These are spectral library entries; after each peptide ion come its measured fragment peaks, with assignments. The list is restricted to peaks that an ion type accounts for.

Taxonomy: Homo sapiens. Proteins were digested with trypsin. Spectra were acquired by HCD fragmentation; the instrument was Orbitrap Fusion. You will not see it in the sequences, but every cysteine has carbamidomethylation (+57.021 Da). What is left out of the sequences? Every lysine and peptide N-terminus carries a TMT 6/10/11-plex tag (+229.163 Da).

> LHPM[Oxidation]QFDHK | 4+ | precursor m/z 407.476
[120.081] 26 <immonium F>
[230.170] 100 <intact tag>
[257.171] 18 <y2++>
[315.259] 33 <a1>
[343.254] 86 <b1>
[376.275] 88 <y1>
[388.221] 8 <y4++>
[443.735] 16 <y5-NH3++>
[452.319] 18 <a2>
[480.314] 41 <b2>
[513.333] 19 <y2>
[628.360] 8 <y3>
Match probability: 0.99

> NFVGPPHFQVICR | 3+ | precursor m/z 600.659
[120.080] 14 <immonium F>
[175.119] 12 <y1>
[207.124] 6 <int PH-CO>
[230.170] 12 <intact tag>
[235.119] 7 <int PH>
[276.133] 10 <int FQ>
[318.125] 8 <y2-NH3>
[344.212] 15 <b1>
[375.201] 4 <int FQV>
[431.208] 4 <y3-NH3>
[448.235] 5 <y3>
[463.283] 9 <a2>
[489.772] 8 <b7++>
[491.281] 34 <b2>
[510.245] 3 <int PHFQ>
[547.301] 7 <y4>
[562.358] 4 <a3>
[590.350] 14 <b3>
[647.369] 100 <b4>
[658.333] 4 <y5-NH3>
[675.361] 15 <y5>
[822.430] 32 <y6>
[959.484] 12 <y7>
[1056.542] 16 <y8>
Match probability: 0.99

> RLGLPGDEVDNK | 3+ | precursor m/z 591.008
[193.638] 6 <b1++>
[230.170] 59 <intact tag>
[270.108] 23 <int PGD>
[335.236] 6 <b4++>
[376.276] 26 <y1>
[399.151] 9 <int PGDE>
[469.783] 100 <b7++>
[490.317] 46 <y2>
[534.304] 27 <b8++>
[539.351] 20 <b3-NH3>
[583.838] 6 <b9++>
[585.332] 9 <precursor-NH3+++>
[605.344] 59 <y3>
[641.348] 16 <b10++>
[641.466] 12 <a4>
[652.435] 37 <b4-NH3>
[669.456] 12 <b4>
[704.415] 13 <y4>
[833.453] 14 <y5>
[921.532] 10 <b7-NH3>
[938.573] 20 <b7>
[1005.513] 6 <y7>
[1050.571] 6 <b8-NH3>
[1067.597] 13 <b8>
[1281.694] 6 <b10>
Match probability: 0.99

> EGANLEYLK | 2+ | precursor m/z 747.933
[136.076] 15 <immonium Y>
[230.170] 100 <intact tag>
[331.216] 20 <a1>
[359.211] 16 <b1>
[376.275] 38 <y1>
[416.234] 9 <b2>
[459.277] 9 <a3>
[487.270] 9 <b3>
[489.359] 16 <y2>
[652.423] 20 <y3>
[686.402] 7 <a5>
[714.398] 14 <b5>
[739.420] 9 <precursor-NH3++>
[781.461] 12 <y4>
[843.439] 34 <b6>
[1006.505] 21 <b7>
[1119.592] 11 <b8>
[1136.648] 12 <y8>
Match probability: 0.99

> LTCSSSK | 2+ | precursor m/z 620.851
[230.169] 100 <intact tag>
[315.258] 30 <a1>
[343.254] 27 <b1>
[376.274] 13 <y1>
[444.299] 8 <b2>
[463.310] 7 <y2>
[550.336] 10 <y3>
[604.323] 9 <b3>
[637.372] 16 <y4>
[778.394] 9 <b5>
[797.397] 11 <y5>
[898.446] 37 <y6>
Match probability: 0.85
Other contenders: ITCSSSK - 0.10